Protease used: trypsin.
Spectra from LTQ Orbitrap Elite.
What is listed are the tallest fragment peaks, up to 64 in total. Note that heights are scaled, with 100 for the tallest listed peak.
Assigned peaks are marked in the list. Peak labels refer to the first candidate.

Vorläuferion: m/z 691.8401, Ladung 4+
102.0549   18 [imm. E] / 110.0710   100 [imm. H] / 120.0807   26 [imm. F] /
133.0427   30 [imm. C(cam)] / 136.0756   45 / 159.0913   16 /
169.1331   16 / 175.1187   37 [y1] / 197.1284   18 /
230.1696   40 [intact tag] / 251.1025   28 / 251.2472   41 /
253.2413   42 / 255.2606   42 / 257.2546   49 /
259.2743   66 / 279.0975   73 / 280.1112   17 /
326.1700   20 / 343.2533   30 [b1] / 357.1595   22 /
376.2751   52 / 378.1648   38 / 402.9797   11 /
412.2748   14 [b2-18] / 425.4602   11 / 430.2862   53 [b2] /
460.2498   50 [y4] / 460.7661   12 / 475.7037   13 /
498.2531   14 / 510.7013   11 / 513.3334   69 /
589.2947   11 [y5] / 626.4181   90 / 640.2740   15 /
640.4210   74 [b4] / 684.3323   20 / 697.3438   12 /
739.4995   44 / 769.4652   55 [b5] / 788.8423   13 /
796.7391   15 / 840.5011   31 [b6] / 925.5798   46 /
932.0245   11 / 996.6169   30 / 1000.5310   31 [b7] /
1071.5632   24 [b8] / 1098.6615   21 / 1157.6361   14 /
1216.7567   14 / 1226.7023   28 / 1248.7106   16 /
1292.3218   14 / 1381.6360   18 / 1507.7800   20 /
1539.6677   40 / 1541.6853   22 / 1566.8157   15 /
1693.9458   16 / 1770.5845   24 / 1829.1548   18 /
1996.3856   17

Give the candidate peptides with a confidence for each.
(+229.16)-ISPLEAC(+57.02)AHC(+57.02)FFDELREPSTR
Conf.: 0.99
Next best: none in contention

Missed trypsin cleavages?
1 missed: after R16.